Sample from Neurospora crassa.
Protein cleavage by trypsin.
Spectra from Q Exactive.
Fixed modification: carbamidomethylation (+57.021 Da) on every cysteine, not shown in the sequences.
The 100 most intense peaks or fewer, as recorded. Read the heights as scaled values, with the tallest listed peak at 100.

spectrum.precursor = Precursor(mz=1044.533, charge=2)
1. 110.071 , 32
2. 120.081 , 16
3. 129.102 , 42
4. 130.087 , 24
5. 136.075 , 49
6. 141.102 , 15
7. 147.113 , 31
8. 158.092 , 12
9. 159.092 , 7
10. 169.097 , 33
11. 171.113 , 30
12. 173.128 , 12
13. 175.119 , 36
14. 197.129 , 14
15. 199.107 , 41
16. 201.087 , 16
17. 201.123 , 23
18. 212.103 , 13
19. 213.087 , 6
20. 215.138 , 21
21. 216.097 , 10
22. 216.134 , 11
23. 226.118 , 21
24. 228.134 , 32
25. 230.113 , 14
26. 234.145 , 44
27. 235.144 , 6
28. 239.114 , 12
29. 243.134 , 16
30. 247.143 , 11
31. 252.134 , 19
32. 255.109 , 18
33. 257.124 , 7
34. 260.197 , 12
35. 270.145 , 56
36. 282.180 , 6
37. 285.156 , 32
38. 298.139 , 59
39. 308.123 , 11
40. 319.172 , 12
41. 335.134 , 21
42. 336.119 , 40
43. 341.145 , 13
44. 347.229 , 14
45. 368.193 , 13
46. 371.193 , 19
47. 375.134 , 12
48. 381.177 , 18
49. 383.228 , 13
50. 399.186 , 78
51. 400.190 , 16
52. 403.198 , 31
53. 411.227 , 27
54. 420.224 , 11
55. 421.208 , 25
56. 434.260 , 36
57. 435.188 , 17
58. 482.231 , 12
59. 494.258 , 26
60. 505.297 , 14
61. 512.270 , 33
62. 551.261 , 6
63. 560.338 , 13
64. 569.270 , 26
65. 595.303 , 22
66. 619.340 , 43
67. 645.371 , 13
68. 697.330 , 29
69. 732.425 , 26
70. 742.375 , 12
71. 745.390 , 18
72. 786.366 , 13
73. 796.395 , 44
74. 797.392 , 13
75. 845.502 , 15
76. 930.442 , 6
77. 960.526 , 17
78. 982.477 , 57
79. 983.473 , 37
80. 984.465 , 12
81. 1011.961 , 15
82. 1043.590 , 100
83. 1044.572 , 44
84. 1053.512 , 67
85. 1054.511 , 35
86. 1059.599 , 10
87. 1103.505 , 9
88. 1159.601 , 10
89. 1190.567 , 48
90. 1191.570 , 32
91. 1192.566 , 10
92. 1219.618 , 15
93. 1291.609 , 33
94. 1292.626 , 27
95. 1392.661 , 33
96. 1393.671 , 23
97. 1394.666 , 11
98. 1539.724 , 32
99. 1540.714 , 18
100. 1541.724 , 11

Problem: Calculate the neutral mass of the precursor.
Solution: It comes to 2087.051 Da, via (m/z − 1.00728) × 2.

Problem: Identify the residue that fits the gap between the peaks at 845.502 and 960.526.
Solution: The peaks are 115.024 apart, matching aspartate (D) with residue mass 115.027.

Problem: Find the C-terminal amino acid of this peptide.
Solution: K (lysine).

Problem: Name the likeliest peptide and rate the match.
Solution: TPAELTQQCVDIINASISK
Posterior probability: 0.99
Other possibilities: n/a

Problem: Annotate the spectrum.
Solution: 147.113: y1; 234.145: y2; 347.229: y3; 434.260: y4; 505.297: y5; 619.340: y6; 732.425: y7; 845.502: y8; 960.526: y9; 1059.599: y10; 1219.618: y11; 199.107: b2; 270.145: b3; 399.186: b4; 512.270: b5; 129.102: y1-H2O; 130.087: y1-NH3; 216.134: y2-H2O; 252.134: b3-H2O; 381.177: b4-H2O; 494.258: b5-H2O; 595.303: b6-H2O; 171.113: a2; 371.193: a4; 298.139: PAE internal; 375.134: CVD internal; 400.190: b4 isotope

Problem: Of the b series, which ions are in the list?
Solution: b2, b3, b4 and b5.

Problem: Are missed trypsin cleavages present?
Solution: Missed sites: 0.